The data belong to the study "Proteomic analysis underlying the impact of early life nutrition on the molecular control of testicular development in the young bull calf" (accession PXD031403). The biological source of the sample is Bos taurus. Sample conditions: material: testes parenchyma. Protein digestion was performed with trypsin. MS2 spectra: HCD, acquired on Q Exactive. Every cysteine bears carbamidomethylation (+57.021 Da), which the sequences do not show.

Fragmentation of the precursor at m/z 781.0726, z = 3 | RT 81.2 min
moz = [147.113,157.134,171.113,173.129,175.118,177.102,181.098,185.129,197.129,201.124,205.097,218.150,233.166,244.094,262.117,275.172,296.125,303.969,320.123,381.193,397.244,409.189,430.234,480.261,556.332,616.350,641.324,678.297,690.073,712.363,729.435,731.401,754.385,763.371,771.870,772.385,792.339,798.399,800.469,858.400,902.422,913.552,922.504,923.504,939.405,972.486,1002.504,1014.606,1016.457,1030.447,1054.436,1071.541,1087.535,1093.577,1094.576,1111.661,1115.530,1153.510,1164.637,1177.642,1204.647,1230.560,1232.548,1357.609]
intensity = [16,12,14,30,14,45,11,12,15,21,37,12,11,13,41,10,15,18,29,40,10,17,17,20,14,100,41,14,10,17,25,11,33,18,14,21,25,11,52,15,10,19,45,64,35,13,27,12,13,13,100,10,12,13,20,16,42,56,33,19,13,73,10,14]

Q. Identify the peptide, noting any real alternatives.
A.
- SLEERENTGVDPTLAIPMIQK 99%

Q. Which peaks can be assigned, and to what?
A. y1 = 147.113, a2 = 173.129, b2 = 201.124, y2 = 275.172, y10^2 = 556.332, y5 = 616.350, y6 = 729.435, y7 = 800.469, b7 = 858.400, y8 = 913.552, y9 = 1014.606, b9 = 1016.457, a10 = 1087.535, y10 = 1111.661, b10 = 1115.530, b11 = 1230.560
Probably co-isolated: DGFFGNPLAPNPADK [z=2] - b3 = 320.123, y6 = 641.324, y7 = 712.363, y9 = 922.504